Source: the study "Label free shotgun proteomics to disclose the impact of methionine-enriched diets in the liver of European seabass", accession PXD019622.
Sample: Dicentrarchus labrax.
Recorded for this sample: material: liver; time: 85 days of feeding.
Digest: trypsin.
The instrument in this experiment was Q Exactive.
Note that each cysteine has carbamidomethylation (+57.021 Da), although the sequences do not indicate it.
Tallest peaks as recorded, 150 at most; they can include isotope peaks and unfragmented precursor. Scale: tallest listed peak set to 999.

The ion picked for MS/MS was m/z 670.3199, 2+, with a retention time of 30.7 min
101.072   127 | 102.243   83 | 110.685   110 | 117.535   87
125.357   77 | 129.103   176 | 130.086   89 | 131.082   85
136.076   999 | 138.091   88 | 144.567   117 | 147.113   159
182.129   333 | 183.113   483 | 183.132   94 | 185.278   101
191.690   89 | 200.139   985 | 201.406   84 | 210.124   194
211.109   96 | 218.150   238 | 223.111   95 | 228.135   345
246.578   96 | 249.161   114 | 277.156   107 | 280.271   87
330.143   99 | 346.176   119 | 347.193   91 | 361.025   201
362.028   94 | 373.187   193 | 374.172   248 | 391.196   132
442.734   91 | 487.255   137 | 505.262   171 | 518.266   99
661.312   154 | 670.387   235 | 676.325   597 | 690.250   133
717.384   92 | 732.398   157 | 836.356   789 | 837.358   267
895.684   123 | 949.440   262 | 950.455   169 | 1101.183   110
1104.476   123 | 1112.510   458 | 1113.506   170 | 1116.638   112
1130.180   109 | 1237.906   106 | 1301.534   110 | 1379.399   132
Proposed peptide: QVYLCGNSAEAK (confidence 99%)
Modifications: only the fixed ones | Molecular formula: C56H90N16O20S | Monoisotopic mass: 1338.6238 Da | Explained intensity: 64% | Cleavages seen: 8 of 11 | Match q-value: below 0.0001 | Observed mass: 1338.625 Da
Fragment ions: 147.113 (y1), 218.150 (y2), 347.193 (y3), 505.262 (y5), 676.325 (y7), 836.356 (y8), 949.440 (y9), 1112.510 (y10), 228.135 (b2), 391.196 (b3), 129.103 (y1-H2O), 130.086 (y1-NH3), 210.124 (b2-H2O), 211.109 (b2-NH3), 373.187 (b3-H2O), 374.172 (b3-NH3), 487.255 (b4-NH3), 1104.476 (b10-H2O), 101.072 (a1), 200.139 (a2), 661.312 (prec-H2O++), 249.161 (int YL-CO), 277.156 (int YL), 330.143 (int GNSA), 136.076 (immonium Y), 837.358 (y8 iso1), 1113.506 (y10 iso1)